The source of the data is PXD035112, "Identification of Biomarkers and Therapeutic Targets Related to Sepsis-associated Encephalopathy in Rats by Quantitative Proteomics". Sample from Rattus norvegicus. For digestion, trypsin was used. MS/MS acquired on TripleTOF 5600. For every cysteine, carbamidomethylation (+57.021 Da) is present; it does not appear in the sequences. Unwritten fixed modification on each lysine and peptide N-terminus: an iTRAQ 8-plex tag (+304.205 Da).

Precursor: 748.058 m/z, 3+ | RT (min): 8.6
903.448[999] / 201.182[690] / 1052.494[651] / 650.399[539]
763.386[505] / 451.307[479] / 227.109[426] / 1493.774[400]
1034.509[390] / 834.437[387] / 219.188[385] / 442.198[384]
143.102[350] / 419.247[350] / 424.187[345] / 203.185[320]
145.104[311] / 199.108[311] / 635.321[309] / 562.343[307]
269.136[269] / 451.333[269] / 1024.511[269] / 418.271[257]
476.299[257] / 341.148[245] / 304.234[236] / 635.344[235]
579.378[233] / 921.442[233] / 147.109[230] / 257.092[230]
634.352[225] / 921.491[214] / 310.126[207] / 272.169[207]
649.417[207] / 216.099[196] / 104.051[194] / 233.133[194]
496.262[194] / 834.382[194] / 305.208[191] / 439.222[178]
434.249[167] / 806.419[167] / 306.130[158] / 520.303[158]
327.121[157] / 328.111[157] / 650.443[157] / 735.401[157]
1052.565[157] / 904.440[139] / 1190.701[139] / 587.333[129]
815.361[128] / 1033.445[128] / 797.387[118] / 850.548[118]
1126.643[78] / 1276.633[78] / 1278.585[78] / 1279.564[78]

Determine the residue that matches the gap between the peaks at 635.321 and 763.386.
Measured gap 128.065 versus residue mass 128.059: a match to glutamine (Q).

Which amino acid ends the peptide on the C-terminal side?
Lysine, i.e. K.

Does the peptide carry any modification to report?
No modification to report.

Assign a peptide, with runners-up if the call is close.
NTDQASMPENTVAQK - 99%

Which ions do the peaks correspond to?
104.051 immonium M
419.247 b1
520.303 b2
562.343 y2-NH3
579.378 y2
587.333 y8-NH3(2+)
635.321 b3
763.386 b4
834.437 b5
903.448 b6-H2O
904.440 b6-NH3
921.442 b6
1052.494 b7
1278.585 b9

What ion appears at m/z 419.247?
m/z: 419.247 | Ion: b1 | Description: the first residue (N), charge 1+

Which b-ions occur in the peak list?
b1, b2, b3, b4, b5, b6, b7 and b9.

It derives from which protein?
Myosin-10 (Myh10, Q9JLT0), residues 366 to 380; it is shared, with other genes numbering 2.